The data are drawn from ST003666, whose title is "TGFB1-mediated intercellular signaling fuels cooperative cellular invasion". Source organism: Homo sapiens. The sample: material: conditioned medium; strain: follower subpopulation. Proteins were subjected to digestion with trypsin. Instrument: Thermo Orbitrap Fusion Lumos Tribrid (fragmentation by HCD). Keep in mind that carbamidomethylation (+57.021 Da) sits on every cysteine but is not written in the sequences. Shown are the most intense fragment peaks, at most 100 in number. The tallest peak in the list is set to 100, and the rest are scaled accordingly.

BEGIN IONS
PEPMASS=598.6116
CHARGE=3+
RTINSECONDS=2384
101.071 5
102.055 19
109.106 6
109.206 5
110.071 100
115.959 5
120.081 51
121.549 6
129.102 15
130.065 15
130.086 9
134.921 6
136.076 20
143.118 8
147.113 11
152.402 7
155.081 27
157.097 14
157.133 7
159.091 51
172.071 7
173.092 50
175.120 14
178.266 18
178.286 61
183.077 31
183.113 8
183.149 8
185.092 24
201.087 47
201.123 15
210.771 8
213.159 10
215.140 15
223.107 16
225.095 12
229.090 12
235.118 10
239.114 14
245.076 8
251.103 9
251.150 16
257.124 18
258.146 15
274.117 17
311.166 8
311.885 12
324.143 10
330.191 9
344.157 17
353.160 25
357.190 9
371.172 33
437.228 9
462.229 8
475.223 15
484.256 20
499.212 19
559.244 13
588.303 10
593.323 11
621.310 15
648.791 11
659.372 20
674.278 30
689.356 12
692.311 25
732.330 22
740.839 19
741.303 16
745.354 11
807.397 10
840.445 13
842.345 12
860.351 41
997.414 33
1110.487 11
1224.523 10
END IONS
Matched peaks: 110.071 is immonium H, 159.091 is immonium W, 173.092 is a2, 201.087 is b2, 860.351 is y7, 371.172 is int(PSW), 997.414 is y8, 183.077 is b2-H2O, 674.278 is y6, 692.311 is y11^2+, 353.160 is int(QSH), 185.092 is int(PS), 732.330 is y12-NH3^2+, 484.256 is int(LPSW), 102.055 is a1, 499.212 is y8^2+, 740.839 is y12^2+, 257.124 is y2, 344.157 is y3, 274.117 is int(SW), 251.150 is int(LH), 621.310 is int(PSWLH), 157.097 is int(PS-CO), 239.114 is y2-H2O, 559.244 is y5, 842.345 is y7-H2O, 1110.487 is y9, 648.791 is y10^2+, 324.143 is int(HW), 807.397 is int(PSWLHW), 437.228 is int(WLH), 101.071 is immonium Q
Proposed sequence: EALPSWLHWDSQSHT
Confidence in the match: confident
Also possible: none in contention
Modifications: none; Formula: C81H112N22O25; Mass error: -2.2 ppm; Bond coverage: 11 of 14; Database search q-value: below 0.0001; Protein's organism: Homo sapiens; Specificity: one end was not made by the enzyme; Order not shown by the fragments: E1-A2, S11-Q12, H14-T15